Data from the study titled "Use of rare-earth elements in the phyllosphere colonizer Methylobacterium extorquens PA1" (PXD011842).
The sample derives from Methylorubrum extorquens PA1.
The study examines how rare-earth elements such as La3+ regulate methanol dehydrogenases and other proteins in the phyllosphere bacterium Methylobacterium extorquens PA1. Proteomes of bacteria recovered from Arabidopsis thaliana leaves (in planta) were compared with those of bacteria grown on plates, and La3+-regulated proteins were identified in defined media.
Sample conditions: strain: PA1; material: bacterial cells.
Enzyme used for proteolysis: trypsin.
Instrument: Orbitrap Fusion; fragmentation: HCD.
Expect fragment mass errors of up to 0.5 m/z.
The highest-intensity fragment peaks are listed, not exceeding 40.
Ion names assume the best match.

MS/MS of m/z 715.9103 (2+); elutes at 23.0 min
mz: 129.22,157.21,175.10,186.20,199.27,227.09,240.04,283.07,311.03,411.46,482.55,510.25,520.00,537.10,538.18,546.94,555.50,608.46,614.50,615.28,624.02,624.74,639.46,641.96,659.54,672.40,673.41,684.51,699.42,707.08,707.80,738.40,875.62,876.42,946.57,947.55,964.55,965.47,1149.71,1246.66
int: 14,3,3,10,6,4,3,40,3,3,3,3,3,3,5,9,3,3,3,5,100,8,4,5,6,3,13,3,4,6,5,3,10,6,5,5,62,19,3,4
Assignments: y1 +R at 175.10, y3 +HV at 411.46, y5 +VE at 639.46, y6 +V at 738.40, y8 +PE at 964.55, y9++ +K at 546.94, y10 +G at 1149.71, y11 +P at 1246.66, y11++ at 624.02, y12++ +A at 659.54, b6++ at 283.07, y8-H2O at 946.57, y8-NH3 at 947.55, p-H2O++ at 707.08, y8 isotope at 965.47
Best candidate: LAPGKPEVVEHVR
Confidence in the match: confident
Alternative assignments: n/a
Mods: none | Elemental formula: C64H107N19O18 | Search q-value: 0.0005